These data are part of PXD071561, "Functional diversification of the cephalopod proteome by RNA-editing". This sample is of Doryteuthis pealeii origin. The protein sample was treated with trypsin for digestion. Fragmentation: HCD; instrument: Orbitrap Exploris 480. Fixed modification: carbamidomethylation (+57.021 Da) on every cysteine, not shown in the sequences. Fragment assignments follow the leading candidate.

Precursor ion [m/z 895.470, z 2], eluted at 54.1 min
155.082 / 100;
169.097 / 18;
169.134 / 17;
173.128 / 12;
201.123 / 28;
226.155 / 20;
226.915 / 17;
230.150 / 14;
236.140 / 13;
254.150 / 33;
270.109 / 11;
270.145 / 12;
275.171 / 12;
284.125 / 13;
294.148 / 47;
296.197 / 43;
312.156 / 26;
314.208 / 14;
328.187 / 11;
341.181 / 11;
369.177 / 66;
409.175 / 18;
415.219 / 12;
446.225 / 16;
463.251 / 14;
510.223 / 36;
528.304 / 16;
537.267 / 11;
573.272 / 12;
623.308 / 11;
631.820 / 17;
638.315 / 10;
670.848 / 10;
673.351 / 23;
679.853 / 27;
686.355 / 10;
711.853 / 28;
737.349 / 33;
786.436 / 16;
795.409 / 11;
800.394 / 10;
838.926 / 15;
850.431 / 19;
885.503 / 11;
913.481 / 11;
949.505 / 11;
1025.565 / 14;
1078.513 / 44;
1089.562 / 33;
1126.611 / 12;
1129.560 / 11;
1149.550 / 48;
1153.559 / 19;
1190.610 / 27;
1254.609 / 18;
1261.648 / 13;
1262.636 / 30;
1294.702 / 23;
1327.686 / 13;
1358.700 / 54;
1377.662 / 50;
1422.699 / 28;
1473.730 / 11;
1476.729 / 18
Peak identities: 173.128 a2; 201.123 b2; 275.171 y3; 296.197 b3-H2O; 314.208 b3; 328.187 internal LVD; 415.219 internal SLVD; 446.225 y5-NH3; 463.251 y5; 528.304 b5; 623.308 y13-NH3 2+; 631.820 y13 2+; 795.409 y16 2+; 838.926 y17 2+; 1078.513 y11; 1149.550 y12; 1262.636 y13; 1327.686 b13; 1377.662 y14; 1476.729 y15
Plausible peptides:
1) ISLVDLAGSERADSTGAK, probability 0.99
Theoretical neutral mass: 1788.9218 Da | Backbone bonds with an ion: 9 of 17